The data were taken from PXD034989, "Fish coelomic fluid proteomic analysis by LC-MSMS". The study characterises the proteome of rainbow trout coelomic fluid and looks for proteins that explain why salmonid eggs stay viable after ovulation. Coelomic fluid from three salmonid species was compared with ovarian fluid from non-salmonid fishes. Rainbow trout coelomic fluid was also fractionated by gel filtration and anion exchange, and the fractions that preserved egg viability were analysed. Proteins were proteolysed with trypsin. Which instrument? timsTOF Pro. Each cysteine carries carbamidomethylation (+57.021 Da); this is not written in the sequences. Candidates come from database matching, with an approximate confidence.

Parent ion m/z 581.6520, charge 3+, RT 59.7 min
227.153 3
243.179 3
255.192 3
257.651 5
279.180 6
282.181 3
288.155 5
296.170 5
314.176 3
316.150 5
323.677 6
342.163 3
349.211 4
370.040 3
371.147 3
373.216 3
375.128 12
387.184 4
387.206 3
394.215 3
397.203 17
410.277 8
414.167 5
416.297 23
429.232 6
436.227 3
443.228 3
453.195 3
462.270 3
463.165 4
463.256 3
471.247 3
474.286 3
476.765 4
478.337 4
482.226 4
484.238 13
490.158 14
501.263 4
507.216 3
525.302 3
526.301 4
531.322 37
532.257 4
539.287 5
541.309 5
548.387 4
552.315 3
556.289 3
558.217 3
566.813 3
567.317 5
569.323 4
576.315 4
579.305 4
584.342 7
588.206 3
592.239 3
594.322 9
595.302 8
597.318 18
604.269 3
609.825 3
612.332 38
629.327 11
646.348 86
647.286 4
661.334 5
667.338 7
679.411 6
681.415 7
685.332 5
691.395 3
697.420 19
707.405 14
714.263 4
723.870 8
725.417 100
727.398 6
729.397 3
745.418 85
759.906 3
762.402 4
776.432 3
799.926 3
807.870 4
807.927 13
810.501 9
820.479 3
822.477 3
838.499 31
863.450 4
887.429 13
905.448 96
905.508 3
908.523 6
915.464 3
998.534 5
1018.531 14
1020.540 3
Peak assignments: 416.30 = y3 | 531.32 = y4 | 646.35 = y5 | 323.68 = y5^2+ | 745.42 = y6 | 373.22 = y6^2+ | 905.45 = y7 | 1018.53 = y8 | 609.83 = y10^2+ | 667.34 = y11^2+ | 807.93 = y14^2+ | 410.28 = b4 | 525.30 = b5 | 612.33 = b6 | 725.42 = b7 | 838.50 = b8 | 998.53 = b9 | 257.65 = y4-17^2+ | 629.33 = y5-17 | 887.43 = y7-18 | 279.18 = b3-18 | 594.32 = b6-18 | 595.30 = b6-17 | 707.41 = b7-18 | 584.34 = a6 | 697.42 = a7 | 810.50 = a8 | 282.18 = PAL internal | 316.15 = LDS internal | 387.18 = ALDS internal | 387.21 = LLC internal | 429.23 = LDSL internal | 484.24 = PALDS internal | 490.16 = CVDD internal | 597.32 = PALDSL internal
Possible peptides:
- KPALDSLLCVDDLKR	99%
Mods: only the fixed ones | Calculated mass: 1741.9397 Da | Backbone bonds with an ion: 10 of 14 | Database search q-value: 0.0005